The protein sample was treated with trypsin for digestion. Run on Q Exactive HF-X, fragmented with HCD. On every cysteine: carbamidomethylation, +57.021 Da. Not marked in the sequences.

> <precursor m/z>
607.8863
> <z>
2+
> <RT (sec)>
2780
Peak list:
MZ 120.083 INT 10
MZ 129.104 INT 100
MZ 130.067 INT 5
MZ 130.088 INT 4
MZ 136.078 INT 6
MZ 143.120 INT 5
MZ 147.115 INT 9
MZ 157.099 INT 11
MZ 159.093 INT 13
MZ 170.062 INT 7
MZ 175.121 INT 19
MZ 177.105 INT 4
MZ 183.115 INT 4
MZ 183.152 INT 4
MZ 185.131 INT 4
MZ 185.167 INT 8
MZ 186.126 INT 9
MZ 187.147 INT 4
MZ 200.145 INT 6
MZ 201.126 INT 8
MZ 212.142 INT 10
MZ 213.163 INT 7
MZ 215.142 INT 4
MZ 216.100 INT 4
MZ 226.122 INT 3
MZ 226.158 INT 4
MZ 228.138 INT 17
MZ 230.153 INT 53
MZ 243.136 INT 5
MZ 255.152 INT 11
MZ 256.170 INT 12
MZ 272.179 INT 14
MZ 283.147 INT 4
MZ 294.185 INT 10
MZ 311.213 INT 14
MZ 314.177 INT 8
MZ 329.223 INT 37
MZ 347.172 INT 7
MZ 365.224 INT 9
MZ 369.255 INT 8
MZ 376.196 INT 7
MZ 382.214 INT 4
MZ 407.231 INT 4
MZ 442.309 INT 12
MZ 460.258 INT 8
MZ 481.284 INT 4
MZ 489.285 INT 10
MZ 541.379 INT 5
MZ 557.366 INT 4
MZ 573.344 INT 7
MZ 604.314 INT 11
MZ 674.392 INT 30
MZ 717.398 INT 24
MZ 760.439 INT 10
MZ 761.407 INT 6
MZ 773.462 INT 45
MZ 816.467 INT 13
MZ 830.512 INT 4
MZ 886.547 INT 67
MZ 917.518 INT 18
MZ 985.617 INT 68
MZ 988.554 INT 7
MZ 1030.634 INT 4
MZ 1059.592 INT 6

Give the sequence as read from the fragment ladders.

The precursor m/z of 607.8863 at charge 2+ translates to a neutral mass of 1213.758 Da.

y series from the C-terminal end, starting value H2O + H+ (19.018):
y1 175.121: +156.103 = R
y3 347.172: +172.051 = a gap that may be D + G (this step gives no order)
y4 460.258: +113.086 = L/I
y5 573.344: +113.086 = L/I
y6 674.392: +101.048 = T
y7 773.462: +99.070 = V
y8 886.547: +113.085 = L/I
y9 985.617: +99.070 = V
From the final y ion to the full peptide (MH+): 229.15 = a gap that may be K + T (this step gives no order)

From the N-terminus, the b series, with one proton (1.007) as its origin:
b2 230.153: +229.146 = a gap that may be K + T (this step gives no order)
b3 329.223: +99.070 = V
b4 442.309: +113.086 = L/I
b5 541.379: +99.070 = V

The steps fix {229.146}VLVTLL{172.051}R, where a mass stands for residues that they leave open. Read L as L or I.

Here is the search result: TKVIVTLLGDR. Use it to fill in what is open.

TK accounts for the 229.146 gap (calc. 229.143).
GD accounts for the 172.051 gap (calc. 172.048).
Whole peptide: calculated 1213.739 Da, measured 1213.758.

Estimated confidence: 99%
Fragment matches:
| m/z | ion |
|---|---|
| 175.12 | y1 |
| 183.12 | int VT-H2O |
| 185.17 | int VI-CO |
| 187.15 | int TL-CO |
| 201.13 | int VT |
| 212.14 | b2-H2O |
| 213.16 | int VI |
| 215.14 | int TL |
| 230.15 | b2 |
| 311.21 | b3-H2O |
| 329.22 | b3 |
| 347.17 | y3 |
| 369.26 | b7-H2O++ |
| 442.31 | b4 |
| 460.26 | y4 |
| 541.38 | b5 |
| 557.37 | y10++ |
| 573.34 | y5 |
| 674.39 | y6 |
| 773.46 | y7 |
| 886.55 | y8 |
| 985.62 | y9 |
Probably mixed in: GVAATVIDISNR (2+), giving b2 157.10, b3 228.14, y3 376.20, y4 489.29, y5 604.31, y6 717.40, y7 816.47, y8 917.52, y9 988.55, y10 1059.59